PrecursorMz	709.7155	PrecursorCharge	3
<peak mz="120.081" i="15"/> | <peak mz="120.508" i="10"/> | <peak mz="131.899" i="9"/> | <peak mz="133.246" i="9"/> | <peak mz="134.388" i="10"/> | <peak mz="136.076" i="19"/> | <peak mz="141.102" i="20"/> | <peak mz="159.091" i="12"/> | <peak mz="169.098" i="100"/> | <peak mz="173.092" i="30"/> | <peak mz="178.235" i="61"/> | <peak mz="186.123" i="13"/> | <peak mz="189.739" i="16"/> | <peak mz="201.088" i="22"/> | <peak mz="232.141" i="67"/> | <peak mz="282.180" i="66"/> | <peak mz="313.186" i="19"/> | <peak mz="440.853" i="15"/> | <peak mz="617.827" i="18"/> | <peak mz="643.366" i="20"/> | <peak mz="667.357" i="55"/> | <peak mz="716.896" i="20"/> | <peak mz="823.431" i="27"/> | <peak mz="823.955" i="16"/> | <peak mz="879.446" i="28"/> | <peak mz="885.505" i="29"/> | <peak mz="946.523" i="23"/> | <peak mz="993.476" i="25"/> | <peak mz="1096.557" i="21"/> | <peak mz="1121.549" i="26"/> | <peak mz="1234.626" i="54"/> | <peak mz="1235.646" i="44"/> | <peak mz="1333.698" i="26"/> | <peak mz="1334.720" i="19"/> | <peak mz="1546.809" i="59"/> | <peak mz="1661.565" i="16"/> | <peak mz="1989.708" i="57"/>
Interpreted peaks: 141.102 is PA-CO internal, 169.098 is PA internal, 173.092 is a2, 201.088 is b2, 232.141 is y2, 282.180 is PAL internal, 313.186 is VNV internal, 617.827 is y11 2+, 667.357 is y12 2+, 716.896 is y13 2+, 823.431 is y15 2+, 879.446 is y8, 993.476 is y9, 1121.549 is y10, 1234.626 is y11, 1333.698 is y12, 1546.809 is y14
Ranked matches:
1. AEPALVNVVLQNGPHQLDGR (confidence 0.99)
Calculated mass: 2126.1232 Da
Mass error: +0.7 ppm
Explained intensity: 60%
Bonds covered: 10 of 19
Precursor neutral mass: 2126.125 Da
Specificity: one end was not made by the enzyme

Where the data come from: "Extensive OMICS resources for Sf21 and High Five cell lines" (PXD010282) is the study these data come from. The study covers Spodoptera frugiperda and Trichoplusia ni. Sample details: strain: High Five; material: cells; extract: tryptic peptides, high pH reversed-phase prefractionated; method: MaxQuant Andromeda peak list, HCD FTMS. The proteins were cleaved with trypsin. Fragment peaks have been charge-reduced to 1+ wherever their charge could be determined.